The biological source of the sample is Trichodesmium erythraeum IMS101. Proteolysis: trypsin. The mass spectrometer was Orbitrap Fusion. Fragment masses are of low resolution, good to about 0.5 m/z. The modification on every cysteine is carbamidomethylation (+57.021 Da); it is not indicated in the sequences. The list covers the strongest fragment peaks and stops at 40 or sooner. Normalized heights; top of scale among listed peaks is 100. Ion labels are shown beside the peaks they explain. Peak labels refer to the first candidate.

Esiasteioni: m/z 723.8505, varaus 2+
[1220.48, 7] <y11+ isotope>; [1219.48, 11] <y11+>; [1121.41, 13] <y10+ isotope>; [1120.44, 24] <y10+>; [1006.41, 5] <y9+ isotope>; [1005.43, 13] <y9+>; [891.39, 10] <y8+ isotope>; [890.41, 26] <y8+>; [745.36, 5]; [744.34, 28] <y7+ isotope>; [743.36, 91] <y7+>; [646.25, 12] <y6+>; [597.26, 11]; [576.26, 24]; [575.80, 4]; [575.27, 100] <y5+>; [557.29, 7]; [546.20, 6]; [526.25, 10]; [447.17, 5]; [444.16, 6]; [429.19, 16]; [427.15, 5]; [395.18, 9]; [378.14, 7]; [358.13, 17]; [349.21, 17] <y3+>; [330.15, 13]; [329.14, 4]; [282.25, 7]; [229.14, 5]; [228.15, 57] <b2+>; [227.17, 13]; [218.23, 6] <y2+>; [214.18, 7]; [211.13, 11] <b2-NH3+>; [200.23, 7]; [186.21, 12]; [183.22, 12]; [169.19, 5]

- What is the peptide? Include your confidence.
  INVDDFPAPEMAK
Estimated confidence: confident

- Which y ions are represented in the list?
  y2, y3, y5, y6, y7, y8, y9, y10 and y11.

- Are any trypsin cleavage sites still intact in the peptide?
  No.

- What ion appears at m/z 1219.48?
  Assignment for m/z 1219.48: y11+, i.e. the last 11 residues (VDDFPAPEMAK), charge 1+.

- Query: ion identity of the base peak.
  m/z 575.27 is labelled y5+, which refers to the last 5 residues (PEMAK), charge 1+.